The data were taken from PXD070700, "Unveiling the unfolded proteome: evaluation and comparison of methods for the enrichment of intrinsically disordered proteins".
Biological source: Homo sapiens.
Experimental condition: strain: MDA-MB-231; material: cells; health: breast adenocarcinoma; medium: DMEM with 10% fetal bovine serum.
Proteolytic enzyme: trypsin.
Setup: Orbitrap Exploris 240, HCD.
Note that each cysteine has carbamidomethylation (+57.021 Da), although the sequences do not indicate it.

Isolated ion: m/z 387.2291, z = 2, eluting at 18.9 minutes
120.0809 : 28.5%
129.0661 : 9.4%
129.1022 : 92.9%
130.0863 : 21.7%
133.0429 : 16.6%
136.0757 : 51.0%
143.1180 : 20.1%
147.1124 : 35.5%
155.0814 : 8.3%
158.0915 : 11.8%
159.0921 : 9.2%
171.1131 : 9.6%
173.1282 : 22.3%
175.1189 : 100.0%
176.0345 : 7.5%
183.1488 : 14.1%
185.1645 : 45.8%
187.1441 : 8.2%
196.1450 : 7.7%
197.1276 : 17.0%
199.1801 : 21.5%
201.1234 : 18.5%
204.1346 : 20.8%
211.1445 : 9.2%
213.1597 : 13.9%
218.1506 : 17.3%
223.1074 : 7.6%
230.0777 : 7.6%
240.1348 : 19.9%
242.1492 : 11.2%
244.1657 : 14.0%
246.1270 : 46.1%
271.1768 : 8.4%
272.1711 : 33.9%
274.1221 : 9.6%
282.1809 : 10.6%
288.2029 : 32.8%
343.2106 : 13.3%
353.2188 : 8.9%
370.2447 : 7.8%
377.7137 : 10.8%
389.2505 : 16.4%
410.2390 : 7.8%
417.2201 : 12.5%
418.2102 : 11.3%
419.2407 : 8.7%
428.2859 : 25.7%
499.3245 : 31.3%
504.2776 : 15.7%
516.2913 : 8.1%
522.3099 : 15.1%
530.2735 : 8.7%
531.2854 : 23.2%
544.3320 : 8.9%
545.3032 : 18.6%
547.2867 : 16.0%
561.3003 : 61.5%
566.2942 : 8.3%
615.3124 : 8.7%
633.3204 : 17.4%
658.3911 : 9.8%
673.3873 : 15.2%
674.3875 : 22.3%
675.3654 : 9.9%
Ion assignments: 175.1189: y1 | 288.2029: y2 | 504.2776: y4 | 561.3003: y5 | 213.1597: b2 | 158.0915: y1-NH3 | 271.1768: y2-NH3 | 353.2188: b4-H2O | 185.1645: a2
Plausible peptides:
* IVGTDIR [0.95]
Modified residues: none
Chemical formula: C33H60N10O11
Neutral mass: 772.444 Da